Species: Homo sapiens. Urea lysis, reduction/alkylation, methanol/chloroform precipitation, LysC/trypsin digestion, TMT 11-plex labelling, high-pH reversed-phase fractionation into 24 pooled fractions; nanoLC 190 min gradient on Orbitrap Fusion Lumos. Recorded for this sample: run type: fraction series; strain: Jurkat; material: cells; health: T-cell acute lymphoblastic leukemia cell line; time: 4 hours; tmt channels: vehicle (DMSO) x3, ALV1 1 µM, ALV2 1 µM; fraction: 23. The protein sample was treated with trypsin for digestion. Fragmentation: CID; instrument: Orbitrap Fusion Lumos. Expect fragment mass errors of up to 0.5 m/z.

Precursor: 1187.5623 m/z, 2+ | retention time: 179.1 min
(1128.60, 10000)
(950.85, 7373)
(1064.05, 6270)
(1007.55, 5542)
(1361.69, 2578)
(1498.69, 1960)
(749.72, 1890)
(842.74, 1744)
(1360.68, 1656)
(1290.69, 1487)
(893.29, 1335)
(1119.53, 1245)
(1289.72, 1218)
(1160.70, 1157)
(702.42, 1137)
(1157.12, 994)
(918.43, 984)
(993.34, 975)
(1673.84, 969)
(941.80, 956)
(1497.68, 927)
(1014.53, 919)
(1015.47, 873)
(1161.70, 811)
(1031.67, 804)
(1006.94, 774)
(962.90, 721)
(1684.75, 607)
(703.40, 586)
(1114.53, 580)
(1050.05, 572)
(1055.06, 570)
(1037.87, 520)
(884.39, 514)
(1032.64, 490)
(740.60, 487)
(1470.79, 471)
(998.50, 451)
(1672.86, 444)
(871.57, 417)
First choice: [+229.1629]-EVEDSELEEAHWTDLLET [0.99]
Mods: a TMT 6/10/11-plex tag on the N-terminus
Calculated monoisotopic mass: 2373.1063 Da
Share of listed intensity explained: 38%
Bonds covered: 11 of 17
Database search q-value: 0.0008
From protein: Structure-specific endonuclease subunit SLX1 (SLX1A, Q9BQ83)
Protein positions: 258-275
Interpreted peaks:
b4 702.42
b4 isotope 703.40
b11(2+) 749.72
b12(2+) 842.74
b13(2+) 893.29
b6 918.43
b14(2+) 950.85
b15(2+) 1006.94
y8 1014.53
b7 1031.67
b7 isotope 1032.64
b8 1160.70
b8 isotope 1161.70
b9 1289.72
b10 1360.68
b11 1497.68
y14 1672.86